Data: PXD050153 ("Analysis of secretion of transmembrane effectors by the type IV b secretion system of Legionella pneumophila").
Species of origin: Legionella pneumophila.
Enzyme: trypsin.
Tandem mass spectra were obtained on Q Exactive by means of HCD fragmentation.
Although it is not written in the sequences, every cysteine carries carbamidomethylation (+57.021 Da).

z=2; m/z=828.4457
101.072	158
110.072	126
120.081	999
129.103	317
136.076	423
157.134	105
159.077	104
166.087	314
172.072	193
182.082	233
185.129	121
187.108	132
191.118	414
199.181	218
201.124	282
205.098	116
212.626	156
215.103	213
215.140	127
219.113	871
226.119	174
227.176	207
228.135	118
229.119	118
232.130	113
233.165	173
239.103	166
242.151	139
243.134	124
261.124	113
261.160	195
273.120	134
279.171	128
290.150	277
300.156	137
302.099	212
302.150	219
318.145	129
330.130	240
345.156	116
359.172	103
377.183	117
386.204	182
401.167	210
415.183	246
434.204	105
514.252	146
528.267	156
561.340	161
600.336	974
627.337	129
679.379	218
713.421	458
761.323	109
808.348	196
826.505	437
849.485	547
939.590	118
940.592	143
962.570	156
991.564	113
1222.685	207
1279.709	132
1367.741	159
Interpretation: FAASGPYIGLKYVGNV [99%]
PTMs: none | Chemical formula: C79H118N18O21 | Calculated monoisotopic mass: 1654.8719 Da | Precursor mass error: +3.0 ppm | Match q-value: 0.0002 | Measured neutral mass: 1654.877 Da | Order taken from the database: F1-A2, P6-Y7, G9-L10, K11-V13, N15-V16
Identified fragments:
immonium F 120.081
b2 219.113
y8 849.485
immonium Y 136.076
a2 191.118
b3 290.150
y6 679.379
y2-17 215.103
y11 1222.685
b13 1367.741
y9 962.570
y12 1279.709
GPY internal 318.145
b4 377.183
y2 232.130
b5 434.204
b4-18 359.172